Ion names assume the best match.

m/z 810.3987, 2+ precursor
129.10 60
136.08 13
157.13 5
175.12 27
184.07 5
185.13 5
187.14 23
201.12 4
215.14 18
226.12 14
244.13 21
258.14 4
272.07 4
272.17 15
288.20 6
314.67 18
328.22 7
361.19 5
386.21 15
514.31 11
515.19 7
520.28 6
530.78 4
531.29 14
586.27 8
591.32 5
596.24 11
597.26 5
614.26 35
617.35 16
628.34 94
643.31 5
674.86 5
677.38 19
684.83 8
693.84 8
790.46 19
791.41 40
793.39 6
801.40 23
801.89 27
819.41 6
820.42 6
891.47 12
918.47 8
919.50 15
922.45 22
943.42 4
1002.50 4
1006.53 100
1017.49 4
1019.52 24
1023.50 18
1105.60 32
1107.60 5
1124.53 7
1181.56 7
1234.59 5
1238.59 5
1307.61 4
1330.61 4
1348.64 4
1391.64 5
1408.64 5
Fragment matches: 136.08 immonium Y | 175.12 y1 | 244.13 internal DK | 272.07 b2 | 272.17 y2 | 386.21 y3 | 514.31 y4 | 515.19 b4 | 586.27 a5 | 596.24 b5-H2O | 614.26 b5 | 617.35 y10++ | 674.86 y11++ | 677.38 y5 | 790.46 y6 | 801.40 p-H2O++ | 801.89 p-NH3++ | 919.50 y7 | 943.42 b8 | 1006.53 y8 | 1105.60 y9 | 1234.59 b10 | 1330.61 b11-H2O | 1348.64 b11
Assignment: C[+57.0215]Q[-17.0265]DKVSELYKNPR
Assignment confidence: 90%
Modified residues: carbamidomethylation on C1 and ammonia loss on Q2
Molecular formula: C69H110N20O23S
Precursor error: +3.4 ppm
Bond coverage: 11 of 12
From protein: Glycogen phosphorylase, muscle form (Pygm, Q9WUB3)
Position in protein: 784-796
Neutral mass: 1618.783 Da
Order not shown by the fragments: C1-Q2

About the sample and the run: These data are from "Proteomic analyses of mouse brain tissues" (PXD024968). The sample originates from Mus musculus. The digest was prepared with trypsin. For these measurements the instrument was Q Exactive HF and fragmentation was done by HCD.